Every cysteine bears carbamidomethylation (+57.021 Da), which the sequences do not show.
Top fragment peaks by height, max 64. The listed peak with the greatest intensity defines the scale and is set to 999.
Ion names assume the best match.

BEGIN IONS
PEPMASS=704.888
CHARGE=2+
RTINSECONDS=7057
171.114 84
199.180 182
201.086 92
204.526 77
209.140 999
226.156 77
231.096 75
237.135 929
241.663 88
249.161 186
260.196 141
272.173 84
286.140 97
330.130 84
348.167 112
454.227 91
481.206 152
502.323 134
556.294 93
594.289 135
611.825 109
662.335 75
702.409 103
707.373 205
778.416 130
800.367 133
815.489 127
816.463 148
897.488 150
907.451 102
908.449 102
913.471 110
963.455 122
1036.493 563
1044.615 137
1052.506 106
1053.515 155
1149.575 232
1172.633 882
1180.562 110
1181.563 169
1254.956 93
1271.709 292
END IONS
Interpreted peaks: {"y2 +IK": 260.196, "y4 +EL": 502.323, "y6 +AE": 702.409, "y7 +L": 815.489, "y10 +EDL": 1172.633, "y11 +V": 1271.709, "b2 +HV": 237.135, "b4 +ED": 481.206, "b5 +L": 594.289, "b6 +L": 707.373, "b7 +A": 778.416, "b8 +E": 907.451, "b8++": 454.227, "b9 +E": 1036.493, "b10 +L": 1149.575, "b3-H2O": 348.167, "a2": 209.140, "int. AE": 201.086, "int. AEE": 330.130, "b8 iso1": 908.449}
Sequence: HVEDLLAEELIK - confident
PTMs: none
Explained intensity: 68%
Bonds covered: 9 of 11
Taxon: Aquifex aeolicus
Precursor neutral mass: 1407.761 Da
Residues the ladder does not order: E3-D4, I11-K12

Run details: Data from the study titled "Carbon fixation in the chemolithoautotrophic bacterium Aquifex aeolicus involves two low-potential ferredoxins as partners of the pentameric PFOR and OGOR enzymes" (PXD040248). Organism: Aquifex aeolicus. The sample: strain: VF5; material: cells; medium: SME mineral medium with H2/CO2 and thiosulfate; time: late exponential phase; extract: soluble fraction. The peptides come from proteins digested with trypsin. The peptide ions were fragmented by HCD; the mass spectrometer was Q Exactive.